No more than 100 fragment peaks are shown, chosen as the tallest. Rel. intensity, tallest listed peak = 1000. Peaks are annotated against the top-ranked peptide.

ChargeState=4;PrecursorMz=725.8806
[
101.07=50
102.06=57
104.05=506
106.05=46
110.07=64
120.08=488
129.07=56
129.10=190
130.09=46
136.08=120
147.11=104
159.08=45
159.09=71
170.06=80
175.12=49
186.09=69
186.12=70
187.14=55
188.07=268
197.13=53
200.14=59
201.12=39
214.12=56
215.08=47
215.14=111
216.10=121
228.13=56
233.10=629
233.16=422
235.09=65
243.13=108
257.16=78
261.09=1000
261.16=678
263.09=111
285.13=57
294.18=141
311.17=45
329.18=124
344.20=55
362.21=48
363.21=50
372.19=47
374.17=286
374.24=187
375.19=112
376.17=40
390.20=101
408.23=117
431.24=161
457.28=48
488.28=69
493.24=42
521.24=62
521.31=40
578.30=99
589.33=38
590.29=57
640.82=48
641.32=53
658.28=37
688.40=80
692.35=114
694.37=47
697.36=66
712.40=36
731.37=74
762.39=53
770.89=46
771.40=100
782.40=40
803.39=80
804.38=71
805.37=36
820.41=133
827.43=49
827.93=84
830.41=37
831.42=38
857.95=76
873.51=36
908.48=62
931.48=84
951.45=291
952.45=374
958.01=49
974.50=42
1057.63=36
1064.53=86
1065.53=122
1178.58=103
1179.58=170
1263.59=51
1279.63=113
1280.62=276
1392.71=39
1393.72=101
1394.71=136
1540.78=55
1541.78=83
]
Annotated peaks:
y1 +K 147.11
y2 +N 261.16
y4 +IN 488.28
y5(2+) +V 294.18
y6 +T 688.40
y7 +K(cam) 873.51
y9 +AL 1057.63
y15(2+) 857.95
y16(2+) +T 908.48
b2 +GA 129.07
b3 +G 186.09
b8 712.40
y1-H2O 129.10
y1-NH3 130.09
a2 101.07
immonium E 102.06
immonium M 104.05
Ranking:
1. GAGVTLNVLEMTADDLENALK(cam)TVINNK (prob. 40%)
2. something unlisted (prob. 60%)

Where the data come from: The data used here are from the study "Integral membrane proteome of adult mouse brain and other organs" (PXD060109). The sample was prepared from Mus musculus. Recorded for this sample: genotype: wild type; material: kidney; extract: integral membrane fraction (carbonate-extracted); time: adult. The proteins underwent trypsin digestion.